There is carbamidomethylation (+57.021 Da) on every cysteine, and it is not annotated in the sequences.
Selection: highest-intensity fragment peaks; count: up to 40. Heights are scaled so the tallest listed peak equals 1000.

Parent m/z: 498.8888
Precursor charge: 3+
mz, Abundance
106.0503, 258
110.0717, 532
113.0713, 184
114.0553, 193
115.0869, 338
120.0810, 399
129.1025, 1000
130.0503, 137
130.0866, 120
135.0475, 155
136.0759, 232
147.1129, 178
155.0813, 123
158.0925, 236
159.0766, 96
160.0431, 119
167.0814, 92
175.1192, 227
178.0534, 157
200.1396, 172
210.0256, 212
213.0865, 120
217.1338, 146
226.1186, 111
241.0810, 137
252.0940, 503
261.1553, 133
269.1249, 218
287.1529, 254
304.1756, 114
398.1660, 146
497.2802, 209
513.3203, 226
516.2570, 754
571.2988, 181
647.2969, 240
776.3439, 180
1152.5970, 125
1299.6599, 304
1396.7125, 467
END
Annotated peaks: 261.1553 y2; 304.1756 b2; 516.2570 b4; 647.2969 b5; 776.3439 b6; 287.1529 b2-NH3; 120.0810 imm(F)
Best match: FRPDMEEEEAKN - very likely, 90%
Molecular formula: C62H95N17O24S
Mass error: -0.7 ppm
Bonds covered: 5 of 11
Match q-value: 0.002
Protein: Proteasome subunit beta type-7 (PSMB7, Q99436)
Taxon: Homo sapiens
Measured neutral mass: 1493.645 Da

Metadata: Derived from Homo sapiens. Sample conditions: material: eccrine sweat; clinical group: healthy. Cleavage enzyme: trypsin. Note that the instrument was Q Exactive Plus. Multiply charged fragments may be listed at their singly charged m/z, since the data were charge-deconvoluted.